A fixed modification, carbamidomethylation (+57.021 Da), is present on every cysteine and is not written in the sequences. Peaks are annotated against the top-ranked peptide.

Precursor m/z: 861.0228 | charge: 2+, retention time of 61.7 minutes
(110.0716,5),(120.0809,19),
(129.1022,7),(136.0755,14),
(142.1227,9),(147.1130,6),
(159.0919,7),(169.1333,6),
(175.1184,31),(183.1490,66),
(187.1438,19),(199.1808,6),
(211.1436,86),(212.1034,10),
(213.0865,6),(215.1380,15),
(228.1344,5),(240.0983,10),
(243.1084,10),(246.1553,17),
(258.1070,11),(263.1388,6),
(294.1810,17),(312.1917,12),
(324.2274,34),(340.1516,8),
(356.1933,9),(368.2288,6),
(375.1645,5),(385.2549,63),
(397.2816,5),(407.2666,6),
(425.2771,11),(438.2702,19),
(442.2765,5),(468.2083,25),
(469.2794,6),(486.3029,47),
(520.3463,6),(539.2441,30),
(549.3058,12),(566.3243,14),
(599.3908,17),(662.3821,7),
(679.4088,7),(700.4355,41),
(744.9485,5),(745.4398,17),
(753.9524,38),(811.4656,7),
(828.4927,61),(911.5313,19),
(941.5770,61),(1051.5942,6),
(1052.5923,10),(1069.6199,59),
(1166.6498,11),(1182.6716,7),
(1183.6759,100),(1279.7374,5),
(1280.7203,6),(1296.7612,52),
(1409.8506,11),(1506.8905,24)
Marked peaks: y1 = 175.1184; y3 = 385.2549; y4 = 486.3029; y5 = 599.3908; y6 = 700.4355; y7 = 828.4927; y8 = 941.5770; y10 = 1183.6759; y11 = 1296.7612; y12 = 1409.8506; y13 = 1506.8905; y13^2+ = 753.9524; b2 = 215.1380; b3 = 312.1917; b4 = 425.2771; y3-NH3 = 368.2288; y4-NH3 = 469.2794; y7-NH3 = 811.4656; y10-NH3 = 1166.6498; y11-NH3 = 1279.7374; y13-H2O^2+ = 744.9485; y13-NH3^2+ = 745.4398; b3-H2O = 294.1810; b4-H2O = 407.2666; b5-H2O = 520.3463; a2 = 187.1438; a4 = 397.2816; int(PL-CO) = 183.1490; int(PL) = 211.1436; int(LN) = 228.1344; int(NQ) = 243.1084; int(PLL) = 324.2274; int(LNQ) = 356.1933; int(PLLN) = 438.2702; int(PLLNQL) = 679.4088
Top candidate: LTPLLNQLQTLTPLR (confidence 80%) / LTPILNQLQTLTPLR (confidence 15%)
Observed mass: 1720.031 Da

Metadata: Protein digestion was performed with trypsin. Instrument = Q Exactive; fragmentation = HCD.